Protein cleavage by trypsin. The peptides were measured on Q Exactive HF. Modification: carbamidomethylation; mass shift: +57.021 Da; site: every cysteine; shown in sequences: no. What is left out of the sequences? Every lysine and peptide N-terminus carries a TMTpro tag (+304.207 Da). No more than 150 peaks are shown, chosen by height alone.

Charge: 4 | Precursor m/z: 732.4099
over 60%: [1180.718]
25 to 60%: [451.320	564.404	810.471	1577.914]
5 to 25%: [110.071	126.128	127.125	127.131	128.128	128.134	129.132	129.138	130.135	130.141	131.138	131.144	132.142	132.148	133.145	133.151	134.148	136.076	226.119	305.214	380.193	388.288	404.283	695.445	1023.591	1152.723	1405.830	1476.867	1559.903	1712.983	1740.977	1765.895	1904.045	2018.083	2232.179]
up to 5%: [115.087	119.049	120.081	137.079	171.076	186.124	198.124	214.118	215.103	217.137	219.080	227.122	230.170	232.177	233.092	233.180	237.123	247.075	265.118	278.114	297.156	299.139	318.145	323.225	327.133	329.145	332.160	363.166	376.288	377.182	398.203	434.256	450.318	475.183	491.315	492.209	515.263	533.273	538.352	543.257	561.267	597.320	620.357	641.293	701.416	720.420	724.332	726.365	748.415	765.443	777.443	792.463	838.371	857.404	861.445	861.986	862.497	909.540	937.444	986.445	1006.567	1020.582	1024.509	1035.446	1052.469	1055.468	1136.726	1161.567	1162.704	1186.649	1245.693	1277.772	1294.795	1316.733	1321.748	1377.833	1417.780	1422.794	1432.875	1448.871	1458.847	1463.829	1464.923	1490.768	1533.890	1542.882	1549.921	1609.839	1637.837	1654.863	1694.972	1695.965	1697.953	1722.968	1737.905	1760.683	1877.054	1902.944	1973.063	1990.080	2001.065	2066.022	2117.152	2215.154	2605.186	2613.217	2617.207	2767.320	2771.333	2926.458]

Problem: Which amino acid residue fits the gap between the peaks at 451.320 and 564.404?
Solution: Gap: 113.084 | Match: leucine or isoleucine (L/I) | Residue mass: 113.084

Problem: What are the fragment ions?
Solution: 451.320 = y1+, 564.404 = y2+, 695.445 = y3+, 810.471 = y4+, 909.540 = y5+, 1023.591 = y6+, 1186.649 = y7+, 404.283 = b1+, 491.315 = b2+, 620.357 = b3+, 748.415 = b4+, 1180.718 = b5+, 1277.772 = b6+, 1405.830 = b7+, 1476.867 = b8+, 1577.914 = b9+, 1740.977 = b10+, 1904.045 = b11+, 2018.083 = b12+, 2117.152 = b13+, 2232.179 = b14+, 792.463 = y4-H2O+, 1162.704 = b5-H2O+, 1458.847 = b8-H2O+, 1559.903 = b9-H2O+, 1722.968 = b10-H2O+, 861.986 = b10-H2O++, 2001.065 = b12-NH3+, 2215.154 = b14-NH3+, 376.288 = a1+, 720.420 = a4+, 1152.723 = a5+, 1377.833 = a7+, 1448.871 = a8+, 1549.921 = a9+, 1712.983 = a10+, 1990.080 = a12+, 186.124 = int(NV-CO), 198.124 = int(PQ-CO), 214.118 = int(NV), 215.103 = int(VD), 219.080 = int(DM-CO), 226.119 = int(PQ), 237.123 = int(TY-CO), 247.075 = int(DM), 265.118 = int(TY), 278.114 = int(YN), 297.156 = int(PQA), 299.139 = int(YY-CO), 327.133 = int(YY), 329.145 = int(NVD), 377.182 = int(YNV), 398.203 = int(PQAT), 492.209 = int(YNVD), 561.267 = int(PQATY), 724.332 = int(PQATYY), 777.443 = int(SEQK), 136.076 = immonium Y, 305.214 = cleaved tag, 126.128 = tag reporter, 127.125 = tag reporter, 127.131 = tag reporter, 128.128 = tag reporter, 128.134 = tag reporter, 129.132 = tag reporter, 129.138 = tag reporter, 130.135 = tag reporter, 130.141 = tag reporter, 131.138 = tag reporter, 131.144 = tag reporter, 132.142 = tag reporter, 132.148 = tag reporter, 133.145 = tag reporter, 133.151 = tag reporter, 134.148 = tag reporter, 137.079 = immonium Y isotope, 227.122 = int(PQ) isotope

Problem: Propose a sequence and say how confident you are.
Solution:
* VSEQKPQATYYNVDMLK | 0.99

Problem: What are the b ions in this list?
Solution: b1, b2, b3, b4, b5, b6, b7, b8, b9, b10, b11, b12, b13 and b14.

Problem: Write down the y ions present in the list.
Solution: y1, y2, y3, y4, y5, y6 and y7.